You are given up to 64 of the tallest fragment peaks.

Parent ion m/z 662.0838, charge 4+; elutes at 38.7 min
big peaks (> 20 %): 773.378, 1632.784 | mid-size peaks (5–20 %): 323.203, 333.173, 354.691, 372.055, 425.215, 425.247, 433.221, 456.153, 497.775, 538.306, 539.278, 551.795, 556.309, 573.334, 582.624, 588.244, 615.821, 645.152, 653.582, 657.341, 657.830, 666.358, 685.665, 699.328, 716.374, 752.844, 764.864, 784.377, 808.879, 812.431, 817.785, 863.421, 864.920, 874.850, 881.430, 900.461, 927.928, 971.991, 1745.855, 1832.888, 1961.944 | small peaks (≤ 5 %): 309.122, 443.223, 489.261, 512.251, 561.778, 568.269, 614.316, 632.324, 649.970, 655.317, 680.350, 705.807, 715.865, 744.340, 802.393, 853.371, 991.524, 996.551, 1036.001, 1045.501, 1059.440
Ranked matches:
  QISNLQQSISDAEQRGEN[Deamidated]ALKDAK with an M+1 precursor [70%]
  QISNLQQ[Deamidated]SISDAEQRGEN[Deamidated]ALKDAK [15%]
The extra dalton could be deamidation or an isotope peak.
Measured neutral mass: 2644.306 Da (M+1 peak)
Fragment matches (first sequence): 323.20 (y6++), 333.17 (y3+), 425.22 (b4-H2O+), 443.22 (b4+), 538.31 (b5-H2O+), 539.28 (b5-NH3+), 551.80 (y10++), 556.31 (b5+), 582.62 (y16+++), 615.82 (y11++), 657.34 (parent-H2O++++), 666.36 (b6-H2O+), 680.35 (y12++), 715.87 (y13++), 764.86 (y14-NH3++), 773.38 (y14++), 812.43 (b7+), 864.92 (y16-NH3++), 881.43 (b8-H2O+), 971.99 (y18-H2O++), 1036.00 (b19++), 1632.78 (y15+), 1745.86 (y16+), 1832.89 (y17+)

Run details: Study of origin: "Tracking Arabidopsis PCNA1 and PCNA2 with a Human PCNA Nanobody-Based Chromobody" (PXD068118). Organism: Arabidopsis thaliana. Conditions of this sample: material: flower buds; treatment: pull-down with RFP-Trap; extract: formaldehyde cross-linked RFP-Trap immunoprecipitate. Proteins were subjected to digestion with trypsin. Instrument: timsTOF Pro 2.